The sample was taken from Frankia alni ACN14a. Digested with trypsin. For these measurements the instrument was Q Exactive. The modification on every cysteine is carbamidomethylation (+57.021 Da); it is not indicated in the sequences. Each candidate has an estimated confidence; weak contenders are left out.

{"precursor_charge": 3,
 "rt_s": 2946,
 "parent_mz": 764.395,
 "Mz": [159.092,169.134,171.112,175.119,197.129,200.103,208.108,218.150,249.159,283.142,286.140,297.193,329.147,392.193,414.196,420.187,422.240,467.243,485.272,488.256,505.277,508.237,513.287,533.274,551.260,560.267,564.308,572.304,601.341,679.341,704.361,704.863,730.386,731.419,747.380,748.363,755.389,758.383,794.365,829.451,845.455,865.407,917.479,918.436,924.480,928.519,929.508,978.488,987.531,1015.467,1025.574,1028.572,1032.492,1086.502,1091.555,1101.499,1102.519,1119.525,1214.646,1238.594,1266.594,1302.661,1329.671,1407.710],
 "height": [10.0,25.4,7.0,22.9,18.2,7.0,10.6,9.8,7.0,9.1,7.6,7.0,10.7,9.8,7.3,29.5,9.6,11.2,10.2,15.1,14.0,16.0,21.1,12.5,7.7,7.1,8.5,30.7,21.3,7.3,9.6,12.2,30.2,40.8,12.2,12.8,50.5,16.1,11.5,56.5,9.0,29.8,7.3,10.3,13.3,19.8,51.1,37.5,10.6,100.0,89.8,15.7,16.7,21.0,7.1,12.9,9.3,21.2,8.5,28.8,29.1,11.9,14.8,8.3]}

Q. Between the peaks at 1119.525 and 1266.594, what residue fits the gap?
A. The gap comes to 147.069. The residue that fits is phenylalanine (F), residue mass 147.068.

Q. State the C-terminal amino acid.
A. It is arginine (R).

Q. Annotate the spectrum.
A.
ion	m/z
internal PV-CO	169.134
y1	175.119
internal PV	197.129
internal AGA	200.103
a2	283.142
b3	467.243
y4	488.256
b10-NH3++	508.237
y9++	513.287
b11-H2O++	551.260
b11++	560.267
y5	601.341
y12-NH3++	679.341
y6	730.386
precursor-H2O+++	758.383
y7	829.451
y8	928.519
b10-NH3	1015.467
y9	1025.574
b10	1032.492
b11-H2O	1101.499
b11	1119.525
a12	1238.594
b12	1266.594

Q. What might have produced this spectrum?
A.
  YFRPGPAGADSFPVVELQQGR, good

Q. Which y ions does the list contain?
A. y1, y4, y5, y6, y7, y8 and y9.

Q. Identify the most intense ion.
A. mz=1015.467; ion=b10-NH3; description=the first 10 residues (YFRPGPAGAD), charge 1+ after loss of ammonia

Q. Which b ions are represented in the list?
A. b3, b10, b11 and b12.

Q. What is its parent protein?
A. Beta-ureidopropionase (Beta-alanine synthase) (N-carbamoyl-beta-alanine amidohydrolase) (FRAAL0165, Q0RU99), residues 183 to 203.